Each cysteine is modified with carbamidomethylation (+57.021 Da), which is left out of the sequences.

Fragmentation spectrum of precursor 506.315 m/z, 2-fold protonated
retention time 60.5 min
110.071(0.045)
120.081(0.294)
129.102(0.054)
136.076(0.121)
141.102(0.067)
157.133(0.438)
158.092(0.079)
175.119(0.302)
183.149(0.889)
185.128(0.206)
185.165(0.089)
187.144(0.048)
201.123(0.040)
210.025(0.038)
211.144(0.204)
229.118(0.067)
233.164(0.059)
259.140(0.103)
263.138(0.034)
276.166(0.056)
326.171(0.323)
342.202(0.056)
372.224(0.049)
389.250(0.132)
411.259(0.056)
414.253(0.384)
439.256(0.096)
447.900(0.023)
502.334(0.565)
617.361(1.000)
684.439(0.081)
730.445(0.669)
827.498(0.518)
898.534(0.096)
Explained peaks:
157.133	a(2)
158.092	y(1)-17
175.119	y(1)
183.149	int PL-28
185.128	b(2)
201.123	int LD-28
211.144	int PL
229.118	int LD
259.140	y(2)-17
276.166	y(2)
326.171	int PLD
342.202	int LDL
372.224	y(3)-17
389.250	y(3)
414.253	y(7)^2
439.256	int PLDL
502.334	y(4)
617.361	y(5)
730.445	y(6)
827.498	y(7)
898.534	y(8)
Leading candidate: IAPLDLLTR
P(correct): 99%
Calculated monoisotopic mass: 1010.6124 Da
Bond coverage: 8 of 8
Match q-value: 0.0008
Source protein: Ribosome-binding ATPase YchF (ychF, Q31QT3)
Position in protein: 190-198
Protein's organism: Synechococcus elongatus
Precursor neutral mass: 1010.615 Da
Specificity: one end was not made by the enzyme
Order taken from the database: none

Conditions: Derived from Synechococcus elongatus PCC 7942 = FACHB-805. Sample details: strain: PCC 7942; material: isolated thylakoid membranes; genotype: wild type; medium: BG11; treatment: growth light (40 µmol photons m-2 s-1); time: 14 days. Digested with trypsin. These spectra were measured on Q Exactive.